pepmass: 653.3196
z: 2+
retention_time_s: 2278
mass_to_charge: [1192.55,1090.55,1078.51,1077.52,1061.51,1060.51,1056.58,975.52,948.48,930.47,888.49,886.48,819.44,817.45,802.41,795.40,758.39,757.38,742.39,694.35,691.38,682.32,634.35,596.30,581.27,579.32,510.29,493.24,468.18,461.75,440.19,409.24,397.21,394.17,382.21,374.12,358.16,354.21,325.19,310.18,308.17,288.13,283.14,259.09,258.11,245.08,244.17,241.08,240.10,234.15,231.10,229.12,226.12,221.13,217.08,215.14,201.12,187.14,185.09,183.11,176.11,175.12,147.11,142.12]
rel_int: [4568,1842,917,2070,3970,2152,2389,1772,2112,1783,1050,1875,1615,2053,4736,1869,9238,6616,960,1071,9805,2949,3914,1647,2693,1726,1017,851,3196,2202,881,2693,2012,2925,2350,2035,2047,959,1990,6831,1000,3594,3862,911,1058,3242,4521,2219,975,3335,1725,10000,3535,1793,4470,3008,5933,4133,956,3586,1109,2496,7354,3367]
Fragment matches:
  147.11 y1 +K
  310.18 y2 +Y
  409.24 y3 +V
  634.35 y5 +PQ
  691.38 y6 +G
  819.44 y7 +Q
  948.48 y8 +E
  1077.52 y9 +E
  1192.55 y10 +D
  229.12 b2 +ID
  358.16 b3 +E
  802.41 y7-NH3
  930.47 y8-H2O
  201.12 a2
  283.14 QGP internal
  325.19 PQV internal
  374.12 DEE internal
  382.21 GPQV internal
Proposed sequence: IDEEQGPQVYK
Confidence: secure, 99%
Modifications: none
Calculated monoisotopic mass: 1304.6248 Da
Intensity explained: 40%
Cleavages seen: 9 of 10
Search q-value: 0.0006
Observed mass: 1304.625 Da
Residues the ladder does not order: P7-Q8

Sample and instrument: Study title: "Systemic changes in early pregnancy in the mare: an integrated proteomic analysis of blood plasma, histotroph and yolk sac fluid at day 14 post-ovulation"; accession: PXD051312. The sample originates from Equus caballus. The peptides result from digestion with trypsin. The spectra were recorded with HCD fragmentation.